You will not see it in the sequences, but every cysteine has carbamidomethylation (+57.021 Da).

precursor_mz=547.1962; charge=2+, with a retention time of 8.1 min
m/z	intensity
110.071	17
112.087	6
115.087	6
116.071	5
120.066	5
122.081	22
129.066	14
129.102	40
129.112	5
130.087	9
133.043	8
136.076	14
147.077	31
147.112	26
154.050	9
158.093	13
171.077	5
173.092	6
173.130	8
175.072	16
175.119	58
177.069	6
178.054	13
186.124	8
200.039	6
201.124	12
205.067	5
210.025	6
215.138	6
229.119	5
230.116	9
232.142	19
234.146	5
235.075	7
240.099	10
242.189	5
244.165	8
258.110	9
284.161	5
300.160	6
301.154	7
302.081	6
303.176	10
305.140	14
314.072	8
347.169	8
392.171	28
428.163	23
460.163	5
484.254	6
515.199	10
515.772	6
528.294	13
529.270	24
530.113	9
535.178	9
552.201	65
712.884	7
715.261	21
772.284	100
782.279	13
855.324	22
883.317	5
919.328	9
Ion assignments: 112.087 (R-NH3 immonium) | 129.112 (R immonium) | 133.043 (C(cam) immonium) | 136.076 (Y immonium) | 147.077 (a2+) | 158.093 (y1-NH3+) | 175.072 (b2+) | 175.119 (y1+) | 235.075 (SM[Oxidation] internal) | 258.110 (b3-CH4SO+) | 392.171 (y3+) | 428.163 (y7-CH4SO++) | 460.163 (y7++) | 515.199 (p-CH4SO++) | 535.178 (y4-NH3+) | 552.201 (y4+) | 715.261 (y5+) | 772.284 (y6+) | 855.324 (y7-CH4SO+) | 919.328 (y7+)
Peptide matches:
1) SSM[Oxidation]GYCGCR	confident
Modifications: oxidation on M3
Elemental formula: C40H64N14O16S3
Matched intensity: 51%
Bond coverage: 6 of 8
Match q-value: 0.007
Precursor neutral mass: 1092.378 Da
Stretches of unproven order: G7-C8

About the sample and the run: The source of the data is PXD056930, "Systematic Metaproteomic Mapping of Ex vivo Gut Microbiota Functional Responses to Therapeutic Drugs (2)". Proteins were cut into peptides with trypsin. Note that the data were acquired on Orbitrap Exploris 480 with HCD fragmentation.